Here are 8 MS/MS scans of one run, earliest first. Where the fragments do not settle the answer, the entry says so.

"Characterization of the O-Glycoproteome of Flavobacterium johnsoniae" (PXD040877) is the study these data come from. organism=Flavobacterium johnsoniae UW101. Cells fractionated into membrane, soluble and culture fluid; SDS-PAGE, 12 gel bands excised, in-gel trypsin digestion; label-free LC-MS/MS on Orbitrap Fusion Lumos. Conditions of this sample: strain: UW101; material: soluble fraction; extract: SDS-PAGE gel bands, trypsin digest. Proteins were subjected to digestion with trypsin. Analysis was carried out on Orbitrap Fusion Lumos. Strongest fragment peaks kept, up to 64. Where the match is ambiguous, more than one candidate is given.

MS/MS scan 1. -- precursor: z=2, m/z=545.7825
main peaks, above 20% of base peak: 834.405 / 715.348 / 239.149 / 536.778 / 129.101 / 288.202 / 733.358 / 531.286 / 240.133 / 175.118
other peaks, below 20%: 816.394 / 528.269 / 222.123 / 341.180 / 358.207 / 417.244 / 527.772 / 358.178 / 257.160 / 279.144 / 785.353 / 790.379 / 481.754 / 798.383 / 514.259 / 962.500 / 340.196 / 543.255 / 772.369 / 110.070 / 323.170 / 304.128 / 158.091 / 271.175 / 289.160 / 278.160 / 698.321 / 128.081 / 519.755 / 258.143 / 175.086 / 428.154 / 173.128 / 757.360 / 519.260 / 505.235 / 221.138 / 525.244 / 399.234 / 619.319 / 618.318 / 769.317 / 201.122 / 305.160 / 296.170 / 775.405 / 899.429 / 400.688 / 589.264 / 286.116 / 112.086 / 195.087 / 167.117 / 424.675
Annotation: 175.118 -> y1+ +R; 288.202 -> y2+ +I; 417.244 -> y3+ +E; 531.286 -> y4+ +N; 733.358 -> y5+ +W[Oxidation]; 834.405 -> y6+ +T; 962.500 -> y7+ +K; 481.754 -> y7++; 257.160 -> b2+ +QK; 358.207 -> b3+ +T; 158.091 -> y1-NH3+; 271.175 -> y2-NH3+; 399.234 -> y3-H2O+; 514.259 -> y4-NH3+; 715.348 -> y5-H2O+; 358.178 -> y5-H2O++; 816.394 -> y6-H2O+; 239.149 -> b2-H2O+; 240.133 -> b2-NH3+; 340.196 -> b3-H2O+; 341.180 -> b3-NH3+; 543.255 -> b4-NH3+; 785.353 -> b6-H2O+; 899.429 -> b7-NH3+; 536.778 -> precursor-H2O++; 286.116 -> int. TW[Oxidation]-H2O; 304.128 -> int. TW[Oxidation]; 112.086 -> immonium R-NH3
Match: QKTW[Oxidation]NEIR
Posterior probability: 0.90

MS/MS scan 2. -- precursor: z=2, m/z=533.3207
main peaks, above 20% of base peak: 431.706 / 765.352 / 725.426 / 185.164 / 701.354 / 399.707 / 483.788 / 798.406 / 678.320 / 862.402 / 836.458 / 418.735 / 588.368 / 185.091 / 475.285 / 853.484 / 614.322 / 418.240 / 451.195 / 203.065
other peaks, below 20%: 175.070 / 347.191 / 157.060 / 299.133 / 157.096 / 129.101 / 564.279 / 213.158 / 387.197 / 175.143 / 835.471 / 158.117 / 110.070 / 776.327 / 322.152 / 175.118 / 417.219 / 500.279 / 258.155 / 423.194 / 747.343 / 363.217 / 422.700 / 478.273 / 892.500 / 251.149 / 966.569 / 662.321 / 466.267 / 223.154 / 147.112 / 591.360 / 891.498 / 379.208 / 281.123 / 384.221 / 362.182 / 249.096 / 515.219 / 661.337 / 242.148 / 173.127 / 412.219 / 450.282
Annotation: -
Match: unassigned

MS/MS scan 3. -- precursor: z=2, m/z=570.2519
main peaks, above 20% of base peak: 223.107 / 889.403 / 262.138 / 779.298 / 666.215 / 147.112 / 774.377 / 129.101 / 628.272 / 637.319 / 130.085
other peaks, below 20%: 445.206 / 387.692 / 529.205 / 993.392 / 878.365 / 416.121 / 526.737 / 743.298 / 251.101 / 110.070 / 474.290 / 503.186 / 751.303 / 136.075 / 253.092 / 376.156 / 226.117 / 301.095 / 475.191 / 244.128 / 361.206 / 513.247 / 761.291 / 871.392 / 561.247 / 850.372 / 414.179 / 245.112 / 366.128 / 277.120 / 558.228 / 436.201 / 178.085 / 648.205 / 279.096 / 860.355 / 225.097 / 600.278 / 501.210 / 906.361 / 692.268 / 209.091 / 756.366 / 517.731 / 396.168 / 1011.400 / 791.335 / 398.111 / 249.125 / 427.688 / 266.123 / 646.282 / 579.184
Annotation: 147.112 -> y1+ +K; 262.138 -> y2+ +D; 361.206 -> y3+ +V; 474.290 -> y4+ +L; 637.319 -> y5+ +M[Dioxidation]; 774.377 -> y6+ +H; 387.692 -> y6++; 889.403 -> y7+ +D; 445.206 -> y7++; 526.737 -> y8++ +Y; 251.101 -> b2+ +SY; 366.128 -> b3+ +D; 503.186 -> b4+ +H; 666.215 -> b5+ +M[Dioxidation]; 779.298 -> b6+ +L; 878.365 -> b7+ +V; 993.392 -> b8+ +D; 129.101 -> y1-H2O+; 130.085 -> y1-NH3+; 244.128 -> y2-H2O+; 245.112 -> y2-NH3+; 756.366 -> y6-H2O+; 871.392 -> y7-H2O+; 436.201 -> y7-H2O++; 517.731 -> y8-H2O++; 648.205 -> b5-H2O+; 761.291 -> b6-H2O+; 860.355 -> b7-H2O+; 223.107 -> a2+; 475.191 -> a4+; 751.303 -> a6+; 850.372 -> a7+; 561.247 -> precursor-H2O++; 225.097 -> int. DH-CO; 249.125 -> int. M[Dioxidation]L-CO; 253.092 -> int. DH; 277.120 -> int. M[Dioxidation]L; 279.096 -> int. YD; 301.095 -> int. HM[Dioxidation]; 414.179 -> int. HM[Dioxidation]L; 416.121 -> int. DHM[Dioxidation]; 513.247 -> int. HM[Dioxidation]LV; 529.205 -> int. DHM[Dioxidation]L; 579.184 -> int. YDHM[Dioxidation]; 110.070 -> immonium H; 136.075 -> immonium Y
Match: SYDHM[Dioxidation]LVDK
Posterior probability: 0.90

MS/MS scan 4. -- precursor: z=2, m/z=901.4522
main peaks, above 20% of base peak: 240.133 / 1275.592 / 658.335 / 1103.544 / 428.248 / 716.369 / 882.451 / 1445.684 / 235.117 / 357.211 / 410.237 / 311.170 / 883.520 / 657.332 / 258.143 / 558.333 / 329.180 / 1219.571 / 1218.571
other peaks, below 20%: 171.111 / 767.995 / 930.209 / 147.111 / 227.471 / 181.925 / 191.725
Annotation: 147.111 -> y1+ +K; 716.369 -> y6+; 1103.544 -> y10+; 1218.571 -> y11+ +N[Deamidated]; 1275.592 -> y12+ +G; 1445.684 -> y14+ +AV; 258.143 -> b3+ +GTV; 357.211 -> b4+ +V; 428.248 -> b5+ +A; 240.133 -> b3-H2O+; 410.237 -> b5-H2O+; 171.111 -> int. VA; 1219.571 -> y11+ isotope
Match: GTVVAVGN[Deamidated]GSKDHTMTVK
Posterior probability: 0.90

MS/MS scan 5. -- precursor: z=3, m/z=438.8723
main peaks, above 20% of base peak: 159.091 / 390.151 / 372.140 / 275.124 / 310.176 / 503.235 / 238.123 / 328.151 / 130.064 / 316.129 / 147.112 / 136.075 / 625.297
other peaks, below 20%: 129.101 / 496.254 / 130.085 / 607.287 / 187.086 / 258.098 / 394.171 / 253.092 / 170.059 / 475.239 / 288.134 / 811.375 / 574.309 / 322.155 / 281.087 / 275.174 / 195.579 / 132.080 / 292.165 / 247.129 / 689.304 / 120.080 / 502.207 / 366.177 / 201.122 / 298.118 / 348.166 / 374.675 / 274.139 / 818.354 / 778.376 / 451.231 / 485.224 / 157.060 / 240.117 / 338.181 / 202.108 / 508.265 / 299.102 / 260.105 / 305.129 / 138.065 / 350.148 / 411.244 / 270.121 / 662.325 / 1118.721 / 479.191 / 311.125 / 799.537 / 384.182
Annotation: 147.112 -> y1+ +K; 310.176 -> y2+ +Y; 496.254 -> y3+ +W; 625.297 -> y4+ +E; 811.375 -> y5+ +W; 275.124 -> b2+ +HH; 138.065 -> b2++; 390.151 -> b3+ +D; 195.579 -> b3++; 503.235 -> b4+ +I; 818.354 -> b6+ +WE; 129.101 -> y1-H2O+; 130.085 -> y1-NH3+; 292.165 -> y2-H2O+; 240.117 -> y3-NH3++; 607.287 -> y4-H2O+; 372.140 -> b3-H2O+; 485.224 -> b4-H2O+; 247.129 -> a2+; 475.239 -> a4+; 253.092 -> int. HD; 288.134 -> int. WE-CO; 298.118 -> int. WE-H2O; 316.129 -> int. WE; 322.155 -> int. WY-CO; 350.148 -> int. WY; 366.177 -> int. HDI; 479.191 -> int. EWY; 502.207 -> int. WEW; 136.075 -> immonium Y; 159.091 -> immonium W
Match: HHDIWEWYK as its M+1 isotope
Posterior probability: 0.99

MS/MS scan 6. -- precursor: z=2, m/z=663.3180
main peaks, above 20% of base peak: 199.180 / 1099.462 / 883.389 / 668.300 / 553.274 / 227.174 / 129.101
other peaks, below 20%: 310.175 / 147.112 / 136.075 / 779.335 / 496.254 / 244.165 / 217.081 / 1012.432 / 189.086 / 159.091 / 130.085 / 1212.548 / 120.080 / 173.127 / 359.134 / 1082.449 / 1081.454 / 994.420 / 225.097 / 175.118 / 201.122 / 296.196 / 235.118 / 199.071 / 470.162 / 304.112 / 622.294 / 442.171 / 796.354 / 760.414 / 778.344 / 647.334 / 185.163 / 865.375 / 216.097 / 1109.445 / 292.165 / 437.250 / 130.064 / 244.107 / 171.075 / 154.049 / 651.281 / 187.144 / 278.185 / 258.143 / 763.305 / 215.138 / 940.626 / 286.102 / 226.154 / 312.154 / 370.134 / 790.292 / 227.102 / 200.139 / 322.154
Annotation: 147.112 -> y1+ +K; 310.175 -> y2+ +Y; 496.254 -> y3+ +W; 553.274 -> y4+ +G; 668.300 -> y5+ +N[Deamidated]; 796.354 -> y6+ +Q; 883.389 -> y7+ +S; 1012.432 -> y8+ +E; 1099.462 -> y9+ +S; 1212.548 -> y10+ +L; 227.174 -> b2+ +LL; 129.101 -> y1-H2O+; 130.085 -> y1-NH3+; 292.165 -> y2-H2O+; 779.335 -> y6-NH3+; 865.375 -> y7-H2O+; 994.420 -> y8-H2O+; 1081.454 -> y9-H2O+; 296.196 -> b3-H2O+; 199.180 -> a2+; 173.127 -> int. LS-CO; 189.086 -> int. SE-CO; 199.071 -> int. SE-H2O; 201.122 -> int. LS; 216.097 -> int. SQ; 217.081 -> int. SE; 244.107 -> int. GW; 286.102 -> int. SES-H2O; 304.112 -> int. SES; 359.134 -> int. N[Deamidated]GW; 136.075 -> immonium Y; 159.091 -> immonium W; 1082.449 -> y9-H2O+ isotope
Match: LLSESQN[Deamidated]GWYK
Posterior probability: 0.99

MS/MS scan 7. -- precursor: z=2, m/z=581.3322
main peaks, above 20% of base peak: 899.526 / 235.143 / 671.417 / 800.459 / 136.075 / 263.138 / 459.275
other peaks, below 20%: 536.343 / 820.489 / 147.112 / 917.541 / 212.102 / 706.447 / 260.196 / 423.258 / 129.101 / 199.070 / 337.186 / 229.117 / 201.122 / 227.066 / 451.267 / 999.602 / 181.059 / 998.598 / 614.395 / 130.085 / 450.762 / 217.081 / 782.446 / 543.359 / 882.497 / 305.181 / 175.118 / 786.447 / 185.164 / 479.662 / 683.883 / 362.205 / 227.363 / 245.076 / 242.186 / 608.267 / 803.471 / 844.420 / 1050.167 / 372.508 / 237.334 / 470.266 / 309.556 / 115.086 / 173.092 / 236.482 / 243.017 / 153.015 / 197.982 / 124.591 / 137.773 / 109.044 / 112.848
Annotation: 543.359 -> y4+; 614.395 -> y5+ +A; 671.417 -> y6+ +G; 800.459 -> y7+ +E; 899.526 -> y8+ +V; 998.598 -> y9+ +V; 263.138 -> b2+ +YV; 362.205 -> b3+ +V; 782.446 -> y7-H2O+; 882.497 -> y8-NH3+; 235.143 -> a2+; 201.122 -> int. VE-CO; 229.117 -> int. VE; 136.075 -> immonium Y; 999.602 -> y9+ isotope
Match: YVVEGANLIR[Dimethyl]
Posterior probability: 0.30

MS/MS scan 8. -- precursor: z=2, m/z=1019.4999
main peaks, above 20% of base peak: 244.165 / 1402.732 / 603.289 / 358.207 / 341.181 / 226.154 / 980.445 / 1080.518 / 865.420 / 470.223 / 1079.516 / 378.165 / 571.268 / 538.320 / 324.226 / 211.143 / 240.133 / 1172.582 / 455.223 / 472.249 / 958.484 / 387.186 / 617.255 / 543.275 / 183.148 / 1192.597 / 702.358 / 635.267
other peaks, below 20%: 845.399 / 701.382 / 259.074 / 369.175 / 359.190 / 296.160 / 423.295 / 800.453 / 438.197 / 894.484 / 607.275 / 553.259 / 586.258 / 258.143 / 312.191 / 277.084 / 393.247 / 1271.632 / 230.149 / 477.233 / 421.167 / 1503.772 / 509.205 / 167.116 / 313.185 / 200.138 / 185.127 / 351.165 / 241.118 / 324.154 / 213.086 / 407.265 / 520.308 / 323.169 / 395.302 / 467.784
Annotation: 244.165 -> y2+ +PK; 358.207 -> y3+ +N; 472.249 -> y4+ +N; 603.289 -> y5+ +M; 702.358 -> y6+ +V; 865.420 -> y7+ +Y; 980.445 -> y8+ +D; 1079.516 -> y9+ +V; 1192.597 -> y10+ +I; 1402.732 -> y12+ +PL; 1503.772 -> y13+ +T; 258.143 -> b2+ +KE; 387.186 -> b3+ +E; 635.267 -> b5+ +M[Oxidation]T; 845.399 -> b7+ +PL; 958.484 -> b8+ +I; 1172.582 -> b10+ +VD; 226.154 -> y2-H2O+; 341.181 -> y3-NH3+; 455.223 -> y4-NH3+; 586.258 -> y5-NH3+; 240.133 -> b2-H2O+; 241.118 -> b2-NH3+; 369.175 -> b3-H2O+; 470.223 -> b4-CH4SO+; 571.268 -> b5-CH4SO+; 617.255 -> b5-H2O+; 894.484 -> b8-CH4SO+; 230.149 -> a2+; 359.190 -> a3+; 607.275 -> a5+; 183.148 -> int. PL-CO; 211.143 -> int. PL; 259.074 -> int. EM[Oxidation]-H2O; 277.084 -> int. EM[Oxidation]; 312.191 -> int. TPL; 324.226 -> int. PLI; 378.165 -> int. VDY; 423.295 -> int. PLIV; 477.233 -> int. VDYV; 509.205 -> int. DYVM; 538.320 -> int. PLIVD; 701.382 -> int. PLIVDY; 1080.518 -> y9+ isotope
Match: KEEM[Oxidation]TPLIVDYVMNNPK as its M+1 isotope
Posterior probability: 0.99